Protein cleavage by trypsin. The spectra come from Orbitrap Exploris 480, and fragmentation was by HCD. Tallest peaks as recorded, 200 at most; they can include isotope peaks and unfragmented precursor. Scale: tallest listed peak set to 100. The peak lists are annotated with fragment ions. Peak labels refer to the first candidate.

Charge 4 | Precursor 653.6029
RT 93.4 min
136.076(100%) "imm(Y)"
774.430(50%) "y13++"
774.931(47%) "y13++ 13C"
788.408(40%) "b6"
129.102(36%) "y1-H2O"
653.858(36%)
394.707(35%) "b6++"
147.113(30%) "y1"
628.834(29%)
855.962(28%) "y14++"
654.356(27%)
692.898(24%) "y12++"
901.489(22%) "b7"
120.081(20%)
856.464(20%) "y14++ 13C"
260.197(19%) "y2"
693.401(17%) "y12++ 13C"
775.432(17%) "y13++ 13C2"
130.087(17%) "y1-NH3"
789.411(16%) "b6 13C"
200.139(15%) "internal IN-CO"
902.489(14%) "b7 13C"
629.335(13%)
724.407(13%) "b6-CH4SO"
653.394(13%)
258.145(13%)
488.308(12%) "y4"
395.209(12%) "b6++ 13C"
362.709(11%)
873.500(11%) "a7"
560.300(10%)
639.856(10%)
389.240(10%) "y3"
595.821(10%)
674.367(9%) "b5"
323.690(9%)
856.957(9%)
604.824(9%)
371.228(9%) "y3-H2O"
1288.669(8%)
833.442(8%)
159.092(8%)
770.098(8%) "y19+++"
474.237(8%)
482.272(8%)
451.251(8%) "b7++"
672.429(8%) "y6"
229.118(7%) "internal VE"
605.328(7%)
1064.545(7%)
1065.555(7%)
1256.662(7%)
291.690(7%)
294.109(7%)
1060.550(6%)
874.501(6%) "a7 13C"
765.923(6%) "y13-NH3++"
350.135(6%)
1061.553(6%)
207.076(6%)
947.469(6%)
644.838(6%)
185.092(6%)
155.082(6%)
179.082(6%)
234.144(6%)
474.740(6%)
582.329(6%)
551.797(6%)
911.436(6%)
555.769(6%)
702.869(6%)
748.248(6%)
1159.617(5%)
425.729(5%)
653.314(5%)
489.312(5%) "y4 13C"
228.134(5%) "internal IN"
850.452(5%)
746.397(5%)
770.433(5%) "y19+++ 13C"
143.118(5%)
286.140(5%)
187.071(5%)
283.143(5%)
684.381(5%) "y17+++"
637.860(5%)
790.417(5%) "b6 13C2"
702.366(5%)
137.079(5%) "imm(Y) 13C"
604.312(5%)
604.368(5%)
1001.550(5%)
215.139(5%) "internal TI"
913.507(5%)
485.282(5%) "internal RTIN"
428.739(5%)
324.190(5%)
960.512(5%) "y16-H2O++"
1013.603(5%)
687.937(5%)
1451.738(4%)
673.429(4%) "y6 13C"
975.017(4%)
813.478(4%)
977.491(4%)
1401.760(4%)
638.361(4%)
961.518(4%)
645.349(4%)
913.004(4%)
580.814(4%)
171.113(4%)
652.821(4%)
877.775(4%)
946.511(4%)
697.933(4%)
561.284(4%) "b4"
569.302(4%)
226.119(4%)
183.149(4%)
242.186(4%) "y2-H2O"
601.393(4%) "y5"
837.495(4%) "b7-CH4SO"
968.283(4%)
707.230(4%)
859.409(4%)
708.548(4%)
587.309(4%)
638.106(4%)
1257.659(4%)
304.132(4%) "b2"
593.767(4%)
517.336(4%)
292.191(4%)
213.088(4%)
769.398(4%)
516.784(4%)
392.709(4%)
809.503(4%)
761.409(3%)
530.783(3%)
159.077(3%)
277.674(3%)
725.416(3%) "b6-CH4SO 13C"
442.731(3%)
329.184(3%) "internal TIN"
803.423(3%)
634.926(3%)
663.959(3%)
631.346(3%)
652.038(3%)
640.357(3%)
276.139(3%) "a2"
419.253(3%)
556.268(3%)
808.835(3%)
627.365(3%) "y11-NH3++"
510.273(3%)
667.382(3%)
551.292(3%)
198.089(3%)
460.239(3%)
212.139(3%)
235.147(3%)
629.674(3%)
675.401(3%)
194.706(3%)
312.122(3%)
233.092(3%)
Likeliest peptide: (cam)-M(ox)VRTINLYYNNRTVQAIVELK
Est. probability: 65%